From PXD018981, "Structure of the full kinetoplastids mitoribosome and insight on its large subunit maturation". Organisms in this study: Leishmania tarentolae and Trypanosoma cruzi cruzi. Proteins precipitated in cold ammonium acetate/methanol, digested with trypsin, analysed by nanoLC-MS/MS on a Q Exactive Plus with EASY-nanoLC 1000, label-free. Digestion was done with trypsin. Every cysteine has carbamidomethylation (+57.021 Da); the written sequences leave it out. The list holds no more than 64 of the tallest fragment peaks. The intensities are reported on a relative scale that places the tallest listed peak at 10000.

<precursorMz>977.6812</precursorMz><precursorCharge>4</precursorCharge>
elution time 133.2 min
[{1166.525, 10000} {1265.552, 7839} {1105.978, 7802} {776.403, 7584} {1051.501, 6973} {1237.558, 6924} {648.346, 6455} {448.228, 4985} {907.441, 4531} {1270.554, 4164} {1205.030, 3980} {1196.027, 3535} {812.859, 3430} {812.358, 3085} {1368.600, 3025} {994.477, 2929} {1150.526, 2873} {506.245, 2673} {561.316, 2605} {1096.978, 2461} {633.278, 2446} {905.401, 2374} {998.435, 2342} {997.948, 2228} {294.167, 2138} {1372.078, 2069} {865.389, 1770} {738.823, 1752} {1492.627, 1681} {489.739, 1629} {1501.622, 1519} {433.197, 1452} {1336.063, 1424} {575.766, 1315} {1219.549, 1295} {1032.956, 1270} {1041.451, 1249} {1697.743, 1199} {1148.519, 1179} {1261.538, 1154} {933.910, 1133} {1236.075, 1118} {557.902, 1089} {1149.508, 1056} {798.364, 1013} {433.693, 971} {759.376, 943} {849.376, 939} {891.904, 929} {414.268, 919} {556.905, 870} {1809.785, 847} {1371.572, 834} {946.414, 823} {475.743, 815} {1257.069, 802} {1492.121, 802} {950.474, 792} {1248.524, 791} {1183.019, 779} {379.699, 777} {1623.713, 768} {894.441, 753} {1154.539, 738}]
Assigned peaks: 294.167 -> b2; 379.699 -> y6-H2O(2+); 433.197 -> b8(2+); 448.228 -> y3; 489.739 -> b9(2+); 506.245 -> b4; 561.316 -> y4; 575.766 -> b11(2+); 633.278 -> b12(2+); 648.346 -> y5; 738.823 -> b14(2+); 759.376 -> y6-NH3; 776.403 -> y6; 812.358 -> b15(2+); 812.859 -> b15(2+)+i; 849.376 -> y15(2+); 865.389 -> b8; 905.401 -> b16(2+); 907.441 -> y7; 933.910 -> b17(2+); 994.477 -> y8; 997.948 -> b18(2+); 1032.956 -> b19-NH3(2+); 1041.451 -> b19(2+); 1051.501 -> y9; 1096.978 -> b20-H2O(2+); 1105.978 -> b20(2+); 1148.519 -> y10-H2O; 1149.508 -> y10-NH3; 1150.526 -> b11; 1166.525 -> y10; 1196.027 -> b22-H2O(2+); 1205.030 -> b22(2+); 1219.549 -> y11-H2O; 1237.558 -> y11; 1248.524 -> b12-NH3; 1261.538 -> b23-H2O(2+); 1265.552 -> b12; 1270.554 -> b23(2+); 1336.063 -> b24(2+); 1368.600 -> y12; 1371.572 -> b25(2+); 1372.078 -> b25(2+)+i; 1492.121 -> b28-H2O(2+); 1492.627 -> b28-NH3(2+); 1623.713 -> b15; 1697.743 -> y15; 1809.785 -> b16
Shortlist:
#1 HRPDGSTNIGDDPNFWGQSEPTMMAN[+0.9840]GSMQSLWSR (prob. 0.99)
PTMs: deamidation on N26
Calculated mass: 3906.6785 Da
Precursor error: +4.4 ppm
Share of listed intensity explained: 89%
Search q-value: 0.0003
Observed mass: 3906.696 Da
Order not shown by the fragments: H1-R2, P3-D4, G5-N8, G10-D11, P13-N14, P21-T22, W33-R35